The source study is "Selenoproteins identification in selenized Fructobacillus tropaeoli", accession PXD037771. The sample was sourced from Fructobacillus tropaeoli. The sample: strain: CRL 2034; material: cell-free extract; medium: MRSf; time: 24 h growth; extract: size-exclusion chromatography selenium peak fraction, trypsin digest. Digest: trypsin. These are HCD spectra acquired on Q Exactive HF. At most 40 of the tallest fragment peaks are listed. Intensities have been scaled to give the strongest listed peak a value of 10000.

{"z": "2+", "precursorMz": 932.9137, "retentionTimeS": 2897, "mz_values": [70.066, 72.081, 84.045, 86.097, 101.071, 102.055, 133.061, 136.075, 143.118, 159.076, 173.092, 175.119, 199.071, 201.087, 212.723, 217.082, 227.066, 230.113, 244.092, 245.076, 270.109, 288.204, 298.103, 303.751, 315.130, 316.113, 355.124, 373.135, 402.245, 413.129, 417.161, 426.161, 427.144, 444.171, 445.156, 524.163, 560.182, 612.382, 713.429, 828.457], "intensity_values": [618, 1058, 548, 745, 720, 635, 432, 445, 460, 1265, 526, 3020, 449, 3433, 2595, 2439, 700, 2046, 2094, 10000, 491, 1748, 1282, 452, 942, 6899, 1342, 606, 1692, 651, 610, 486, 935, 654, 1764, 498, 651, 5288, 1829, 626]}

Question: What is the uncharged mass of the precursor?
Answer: First m/z − 1.00728, then × 2: 1863.813 Da.

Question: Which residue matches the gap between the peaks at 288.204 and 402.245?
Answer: Subtraction gives 114.041, which matches the residue mass of asparagine (N) (114.043).

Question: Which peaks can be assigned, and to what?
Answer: 175.119 y1 +R, 288.204 y2 +I, 402.245 y3 +N, 612.382 y5 +PL, 713.429 y6 +T, 828.457 y7 +D, 245.076 b2 +DE, 316.113 b3 +A, 445.156 b4 +E, 560.182 b5 +D, 227.066 b2-H2O, 298.103 b3-H2O, 427.144 b4-H2O, 217.082 a2, 417.161 a4, 173.092 internal-EA-CO, 201.087 internal-EA, 244.092 internal-DQ, 315.130 internal-DQA, 355.124 internal-EDQ-H2O, 373.135 internal-EDQ, 444.171 internal-AEDQ, 70.066 imm. P, 84.045 imm. E-H2O, 86.097 imm. L/I, 101.071 imm. Q, 102.055 imm. E, 136.075 imm. Y

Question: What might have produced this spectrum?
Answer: DEAEDQADYDTPLNIR (near certain)

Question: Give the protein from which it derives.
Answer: N6-adenine-specific DNA methylase (FTRO_0011700, A0A3F3GWK4), residues 243 to 258 (not unique: other genes encoding it, 1).